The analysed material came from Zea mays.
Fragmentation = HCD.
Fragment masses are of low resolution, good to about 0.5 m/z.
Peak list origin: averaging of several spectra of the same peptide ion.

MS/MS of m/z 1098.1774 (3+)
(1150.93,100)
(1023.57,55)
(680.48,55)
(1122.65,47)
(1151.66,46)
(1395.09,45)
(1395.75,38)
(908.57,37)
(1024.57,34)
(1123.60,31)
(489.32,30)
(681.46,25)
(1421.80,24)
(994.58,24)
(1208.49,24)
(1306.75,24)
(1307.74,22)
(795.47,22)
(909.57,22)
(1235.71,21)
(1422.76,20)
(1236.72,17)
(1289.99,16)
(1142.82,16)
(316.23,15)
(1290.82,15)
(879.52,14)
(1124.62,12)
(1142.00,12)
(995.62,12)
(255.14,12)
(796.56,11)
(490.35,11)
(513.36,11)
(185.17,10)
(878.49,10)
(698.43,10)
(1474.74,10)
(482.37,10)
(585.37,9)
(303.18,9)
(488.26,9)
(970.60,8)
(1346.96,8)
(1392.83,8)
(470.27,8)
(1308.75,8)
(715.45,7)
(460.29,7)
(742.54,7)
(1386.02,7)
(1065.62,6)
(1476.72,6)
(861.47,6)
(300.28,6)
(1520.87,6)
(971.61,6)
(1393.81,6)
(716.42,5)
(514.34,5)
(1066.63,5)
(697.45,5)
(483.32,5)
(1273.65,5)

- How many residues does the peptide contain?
  It contains 29 residues.

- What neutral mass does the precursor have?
  3291.510 Da, where the mass equals 3 times (m/z − 1.00728).

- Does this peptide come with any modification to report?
  No.

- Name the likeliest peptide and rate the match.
  DSMGNPLYDPNRNPSNVDALVDLDYLNDR (almost certain)

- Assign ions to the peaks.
  1150.93 y_20 2+; 1023.57 y_8; 680.48 y_5; 1122.65 y_9; 1395.09 y_24 2+; 908.57 y_7; 1024.57 y_8 M+1; 1123.60 y_9 M+1; 681.46 y_5 M+1; 1421.80 y_12; 1208.49 y_21 2+; 1306.75 y_11; 1307.74 y_11 M+1; 795.47 y_6; 909.57 y_7 M+1; 1235.71 y_10; 1422.76 y_12 M+1; 1236.72 y_10 M+1; 1289.99 y_22 2+; 316.23 b_3-H2O; 796.56 y_6 M+1; 185.17 b_2-H2O; 878.49 b_8; 698.43 b_7-NH3; 1474.74 b_13; 585.37 b_6-NH3; 488.26 b_5-NH3; 715.45 b_7; 1386.02 y_24-H2O 2+; 1520.87 y_13